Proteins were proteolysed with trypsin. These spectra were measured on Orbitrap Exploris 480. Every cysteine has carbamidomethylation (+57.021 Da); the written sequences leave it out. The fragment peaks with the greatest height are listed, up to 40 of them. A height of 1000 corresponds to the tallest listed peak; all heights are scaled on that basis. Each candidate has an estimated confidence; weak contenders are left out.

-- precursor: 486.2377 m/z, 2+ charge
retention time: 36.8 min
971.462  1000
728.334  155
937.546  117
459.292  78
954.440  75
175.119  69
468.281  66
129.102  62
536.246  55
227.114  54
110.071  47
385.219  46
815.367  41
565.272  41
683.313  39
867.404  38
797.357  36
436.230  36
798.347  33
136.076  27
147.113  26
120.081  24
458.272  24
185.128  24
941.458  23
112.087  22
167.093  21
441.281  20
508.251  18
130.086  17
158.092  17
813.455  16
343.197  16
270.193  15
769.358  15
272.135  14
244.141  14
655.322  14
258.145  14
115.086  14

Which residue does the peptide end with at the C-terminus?
R (arginine).

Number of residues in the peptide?
Length: 7 residues.

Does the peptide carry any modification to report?
None to report.

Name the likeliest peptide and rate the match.
SRYEFNR
Certainty: 0.99
Other contenders: none in contention

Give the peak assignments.
971.462: precursor, 728.334: y5, 175.119: y1, 536.246: b4, 227.114: b2-NH3, 565.272: y4, 683.313: b5, 867.404: y6-NH3, 797.357: b6, 436.230: y3, 136.076: Imm-Y, 120.081: Imm-F, 112.087: Imm-R-NH3, 508.251: a4, 158.092: y1-NH3, 769.358: a6, 272.135: y2-NH3, 244.141: b2, 655.322: a5

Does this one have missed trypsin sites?
No cut occurred after R2, so the count is 1.

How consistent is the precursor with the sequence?
The error is -1.3 ppm, given a calculated m/z of 486.2383.